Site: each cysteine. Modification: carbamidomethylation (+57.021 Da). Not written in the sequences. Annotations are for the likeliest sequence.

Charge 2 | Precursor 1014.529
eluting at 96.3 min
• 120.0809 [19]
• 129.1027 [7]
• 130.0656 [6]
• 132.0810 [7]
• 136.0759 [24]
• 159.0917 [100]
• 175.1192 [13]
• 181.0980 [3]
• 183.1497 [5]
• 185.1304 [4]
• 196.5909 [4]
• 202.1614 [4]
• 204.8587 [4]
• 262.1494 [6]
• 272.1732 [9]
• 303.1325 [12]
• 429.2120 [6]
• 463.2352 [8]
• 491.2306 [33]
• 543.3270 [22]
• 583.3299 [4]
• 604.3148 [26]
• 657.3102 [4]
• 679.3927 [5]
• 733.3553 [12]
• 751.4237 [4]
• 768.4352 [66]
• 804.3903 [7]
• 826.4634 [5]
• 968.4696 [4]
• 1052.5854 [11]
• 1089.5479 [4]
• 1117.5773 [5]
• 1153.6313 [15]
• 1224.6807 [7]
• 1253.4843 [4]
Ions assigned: 136.0759 is immonium Y | 159.0917 is immonium W | 175.1192 is y(1) | 185.1304 is internal-AL | 262.1494 is y(2) | 429.2120 is internal-WLE | 463.2352 is a(3) | 491.2306 is b(3) | 543.3270 is y(5) | 604.3148 is b(4) | 733.3553 is b(5) | 768.4352 is y(8) | 804.3903 is b(6) | 1052.5854 is y(11) | 1153.6313 is y(12) | 1224.6807 is y(13)
Putative peptide: (+27.99)-IYWLEAATGNIPGAPALSR, 0.90
Theoretical neutral mass: 2027.0476 Da | Explained intensity: 75% | Bond coverage: 10 of 18 | Source protein: Actin cortical patch protein Sur7 (KXV57_003255, A0A229Y7E0) | Measured neutral mass: 2027.043 Da

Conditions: Organism(s): Aspergillus fumigatus CEA10. Experimental condition: strain: CEA10; extract: SDS buffer extract. Peptides were generated by digestion with trypsin. These spectra were measured on Q Exactive HF.